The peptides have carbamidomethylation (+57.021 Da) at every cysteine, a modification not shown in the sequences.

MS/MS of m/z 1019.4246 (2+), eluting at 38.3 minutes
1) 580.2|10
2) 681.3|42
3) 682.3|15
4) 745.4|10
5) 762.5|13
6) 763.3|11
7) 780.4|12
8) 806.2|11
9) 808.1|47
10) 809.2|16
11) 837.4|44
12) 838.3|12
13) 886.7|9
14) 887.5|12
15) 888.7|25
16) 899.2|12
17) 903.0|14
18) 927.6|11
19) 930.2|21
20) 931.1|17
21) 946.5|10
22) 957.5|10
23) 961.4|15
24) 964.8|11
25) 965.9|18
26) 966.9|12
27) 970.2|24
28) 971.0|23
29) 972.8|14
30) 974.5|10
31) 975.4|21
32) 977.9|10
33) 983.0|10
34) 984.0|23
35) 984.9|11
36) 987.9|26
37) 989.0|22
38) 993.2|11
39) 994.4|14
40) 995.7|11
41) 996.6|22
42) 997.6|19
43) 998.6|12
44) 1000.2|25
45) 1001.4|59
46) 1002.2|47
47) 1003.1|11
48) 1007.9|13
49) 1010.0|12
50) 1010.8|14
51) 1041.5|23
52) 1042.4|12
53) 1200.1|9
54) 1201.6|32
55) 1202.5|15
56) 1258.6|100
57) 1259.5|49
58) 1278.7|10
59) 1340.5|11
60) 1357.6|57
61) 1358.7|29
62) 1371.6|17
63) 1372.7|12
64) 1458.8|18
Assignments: 681.3: y(6) | 1041.5: y(9) +GFR | 1201.6: y(10) +C | 1258.6: y(11) +G | 1371.6: y(12) +I | 1458.8: y(13) +S | 580.2: b(5) | 780.4: b(7) +SI | 1357.6: b(12) | 762.5: b(7)-H2O | 837.4: y(7) or b(8) | 682.3: y(6) 13C | 1042.4: y(9) 13C | 1202.5: y(10) 13C | 1259.5: y(11) 13C | 1358.7: b(12) 13C | 1372.7: y(12) 13C
Best match: TCGFNSIGCGFRPGNFSC (99%)
Modifications: only the fixed ones; Molecular formula: C85H124N26O27S3; Precursor mass error: +2.7 ppm; Share of listed intensity explained: 39%; Bond coverage: 6 of 17; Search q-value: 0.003; Protein match: Keratin, type II cuticular Hb3 (KRT83, P78385); Observed mass: 2036.835 Da; Cleavage: one end was not made by the enzyme

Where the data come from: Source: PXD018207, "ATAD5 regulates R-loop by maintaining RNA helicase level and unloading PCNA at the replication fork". Material from Homo sapiens was analysed. The study asks how ATAD5, a PCNA unloader, limits R-loops at transcription-replication conflicts. Strep-tagged ATAD5 was pulled down from nuclear extracts of transfected HEK293T cells and compared with mock pull-downs to identify interacting proteins such as RNA helicases. Conditions of this sample: strain: HEK293T; material: nuclear extract; extract: Strep-Tactin pull-down. Protease for the digest: trypsin. For these measurements the instrument was Orbitrap Fusion Lumos and fragmentation was done by CID. Fragment masses are of low resolution, good to about 0.5 m/z.